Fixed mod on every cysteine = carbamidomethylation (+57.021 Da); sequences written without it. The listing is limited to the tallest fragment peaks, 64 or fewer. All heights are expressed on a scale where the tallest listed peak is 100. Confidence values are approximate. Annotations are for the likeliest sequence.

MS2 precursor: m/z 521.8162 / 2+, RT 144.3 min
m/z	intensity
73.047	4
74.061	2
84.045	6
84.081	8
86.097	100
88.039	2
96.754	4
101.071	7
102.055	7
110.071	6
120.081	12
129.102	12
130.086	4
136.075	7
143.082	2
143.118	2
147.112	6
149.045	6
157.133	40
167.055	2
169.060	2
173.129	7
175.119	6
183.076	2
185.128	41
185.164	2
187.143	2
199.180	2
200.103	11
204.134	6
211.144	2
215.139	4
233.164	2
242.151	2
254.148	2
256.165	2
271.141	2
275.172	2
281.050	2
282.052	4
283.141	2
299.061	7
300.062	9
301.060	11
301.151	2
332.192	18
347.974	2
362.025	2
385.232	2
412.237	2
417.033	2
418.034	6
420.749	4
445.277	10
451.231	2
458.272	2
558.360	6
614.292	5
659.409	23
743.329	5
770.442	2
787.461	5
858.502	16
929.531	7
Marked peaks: {"74.061": "immonium T", "84.045": "immonium Q-NH3", "84.081": "immonium K-NH3", "86.097": "immonium L/I", "101.071": "immonium Q", "129.102": "y(1)-H2O", "130.086": "y(1)-NH3", "143.082": "int(AA)", "147.112": "y(1)", "157.133": "a(2)", "185.128": "b(2)", "187.143": "int(TL-CO)", "200.103": "int(AQ)", "204.134": "y(2)", "215.139": "int(TL)", "242.151": "int(LGA)", "256.165": "b(3)", "271.141": "int(AAQ)", "275.172": "y(3)", "283.141": "int(AQT-H2O)", "301.151": "int(AQT)", "332.192": "y(4)", "385.232": "y(8)-H2O^2", "420.749": "y(9)-H2O^2", "445.277": "y(5)", "558.360": "y(6)", "659.409": "y(7)", "770.442": "y(8)-NH3", "787.461": "y(8)", "858.502": "y(9)", "929.531": "y(10)"}
Proposed sequence: LAAQTLLGAGK - very strong, 99%
PTMs: none
Molecular formula: C46H83N13O14
Calculated mass: 1041.6182 Da
Cleavages seen: 10 of 10
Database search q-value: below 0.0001

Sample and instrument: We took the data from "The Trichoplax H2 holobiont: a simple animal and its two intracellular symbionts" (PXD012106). Origin (species): Trichoplax sp. H2. Protease used: trypsin. Fragmentation by HCD; spectra measured on Q Exactive.